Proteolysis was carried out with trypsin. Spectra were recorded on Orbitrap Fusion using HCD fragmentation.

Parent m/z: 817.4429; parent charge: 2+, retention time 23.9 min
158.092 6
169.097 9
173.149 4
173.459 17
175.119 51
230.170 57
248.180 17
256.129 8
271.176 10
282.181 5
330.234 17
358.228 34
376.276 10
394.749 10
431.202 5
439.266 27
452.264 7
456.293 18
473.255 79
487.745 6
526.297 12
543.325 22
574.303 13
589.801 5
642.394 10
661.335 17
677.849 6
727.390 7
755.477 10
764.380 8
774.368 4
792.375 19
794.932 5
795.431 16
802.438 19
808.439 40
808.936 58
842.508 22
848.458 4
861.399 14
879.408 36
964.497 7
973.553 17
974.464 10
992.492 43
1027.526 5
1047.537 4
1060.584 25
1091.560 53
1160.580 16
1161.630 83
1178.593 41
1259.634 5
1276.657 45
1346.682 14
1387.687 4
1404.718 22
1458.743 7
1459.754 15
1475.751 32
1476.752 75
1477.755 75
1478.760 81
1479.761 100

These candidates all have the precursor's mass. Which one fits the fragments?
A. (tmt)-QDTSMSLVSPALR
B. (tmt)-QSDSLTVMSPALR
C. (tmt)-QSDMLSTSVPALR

A fits best.

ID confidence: 99%
Peak identities: 1161.63: y11; 473.26: b2; 808.94: parent-NH3++; 230.17: cleaved tag; 1091.56: b8; 175.12: y1; 1276.66: y12; 992.49: b7; 1178.59: b9; 808.44: parent-H2O++; 879.41: b6; 358.23: b1; 439.27: y4-NH3; 1060.58: y10; 842.51: y8; 543.33: y5; 792.38: b5; 456.29: y4; 661.34: b4; 330.23: a1; 973.55: y9; 1160.58: b9-H2O; 1459.75: b12; 1346.68: b11; 861.40: b6-H2O; 574.30: b3; 526.30: y5-NH3; 755.48: y7; 271.18: y2-NH3; 642.39: y6; 169.10: int. PA; 256.13: int. SPA; 764.38: a5; 964.50: a7; 158.09: y1-NH3; 282.18: int. PAL; 1259.63: y12-NH3; 774.37: b5-H2O